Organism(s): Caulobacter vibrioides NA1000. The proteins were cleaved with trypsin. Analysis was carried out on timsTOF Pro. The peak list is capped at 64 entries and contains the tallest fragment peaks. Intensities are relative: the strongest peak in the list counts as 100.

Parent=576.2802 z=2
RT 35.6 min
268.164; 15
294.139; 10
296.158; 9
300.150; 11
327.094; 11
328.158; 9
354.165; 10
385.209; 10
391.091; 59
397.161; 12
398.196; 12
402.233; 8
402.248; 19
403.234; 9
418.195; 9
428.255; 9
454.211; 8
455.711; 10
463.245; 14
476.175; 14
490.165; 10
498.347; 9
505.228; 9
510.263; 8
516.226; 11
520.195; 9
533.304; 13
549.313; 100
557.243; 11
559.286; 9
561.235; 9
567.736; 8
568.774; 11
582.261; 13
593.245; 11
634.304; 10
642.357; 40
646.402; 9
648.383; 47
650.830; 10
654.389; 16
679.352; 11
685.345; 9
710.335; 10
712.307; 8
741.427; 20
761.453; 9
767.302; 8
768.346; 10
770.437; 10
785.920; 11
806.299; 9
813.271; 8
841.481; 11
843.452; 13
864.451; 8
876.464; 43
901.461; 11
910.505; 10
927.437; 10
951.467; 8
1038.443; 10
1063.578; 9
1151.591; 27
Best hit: C(cam)DDLVFGVAR, probability 90%
Mods: carbamidomethylation on C1
Monoisotopic mass: 1150.5441 Da
Error: +1.5 ppm
Explained intensity: 26%
Cleavages seen: 4 of 9
Protein match: Sensory/regulatory protein RpfC (CCNA_02752, A0A0H3CD08)
Location: 286-295
Neutral mass: 1150.546 Da
Explained peaks:
ion	m/z
b(3)	391.09
y(4)	402.25
internal-VFGV	403.23
y(5)	549.31
y(6)	648.38
y(7)	761.45